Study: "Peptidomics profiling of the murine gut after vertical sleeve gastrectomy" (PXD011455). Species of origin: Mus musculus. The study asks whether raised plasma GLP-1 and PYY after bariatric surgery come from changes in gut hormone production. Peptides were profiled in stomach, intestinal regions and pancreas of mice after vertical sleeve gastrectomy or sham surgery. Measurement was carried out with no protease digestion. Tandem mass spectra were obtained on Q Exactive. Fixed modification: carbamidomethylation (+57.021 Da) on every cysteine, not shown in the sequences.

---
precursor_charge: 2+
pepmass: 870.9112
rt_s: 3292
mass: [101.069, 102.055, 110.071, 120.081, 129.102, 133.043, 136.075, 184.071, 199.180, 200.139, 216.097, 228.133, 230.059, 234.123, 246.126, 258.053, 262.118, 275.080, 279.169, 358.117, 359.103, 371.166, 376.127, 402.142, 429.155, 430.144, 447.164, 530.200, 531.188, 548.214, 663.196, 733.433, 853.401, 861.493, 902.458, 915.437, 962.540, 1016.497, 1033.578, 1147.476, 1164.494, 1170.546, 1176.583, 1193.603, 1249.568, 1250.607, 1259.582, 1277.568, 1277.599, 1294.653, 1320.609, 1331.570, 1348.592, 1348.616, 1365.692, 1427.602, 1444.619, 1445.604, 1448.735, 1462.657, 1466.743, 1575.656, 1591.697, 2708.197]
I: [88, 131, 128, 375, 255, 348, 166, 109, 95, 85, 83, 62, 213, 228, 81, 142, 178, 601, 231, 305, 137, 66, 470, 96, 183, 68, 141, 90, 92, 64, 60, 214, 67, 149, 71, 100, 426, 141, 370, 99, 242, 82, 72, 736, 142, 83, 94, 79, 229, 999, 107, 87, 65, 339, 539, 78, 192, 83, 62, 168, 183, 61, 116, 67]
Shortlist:
* CNTATCATQRLANFL (prob. 99%)
Mods: only the fixed ones; Formula: C71H117N23O24S2; Calculated mass: 1739.8083 Da; Explained intensity: 77%; Cleavages seen: 12 of 14; Species: Mus musculus
Peak identities: imm. F at 120.08 | a(1) at 133.04 | internal-NT at 216.10 | internal-NF-CO at 234.12 | b(2)-NH3 at 258.05 | internal-NF at 262.12 | b(2) at 275.08 | y(2) at 279.17 | b(3)-H2O at 358.12 | b(3)-NH3 at 359.10 | b(3) at 376.13 | b(4)-H2O at 429.16 | b(4)-NH3 at 430.14 | b(4) at 447.16 | b(5)-H2O at 530.20 | b(5)-NH3 at 531.19 | b(5) at 548.21 | y(6) at 733.43 | y(7) at 861.49 | y(8) at 962.54 | y(9) at 1033.58 | b(10)-NH3 at 1147.48 | b(10) at 1164.49 | y(10)-NH3 at 1176.58 | y(10) at 1193.60 | a(11) at 1249.57 | b(11) at 1277.57 | y(11) at 1294.65 | a(12) at 1320.61 | b(12)-NH3 at 1331.57 | b(12) at 1348.62 | y(12) at 1365.69 | b(13)-H2O at 1444.62 | b(13)-NH3 at 1445.60 | y(13)-H2O at 1448.74 | b(13) at 1462.66 | y(13) at 1466.74 | b(14)-H2O at 1591.70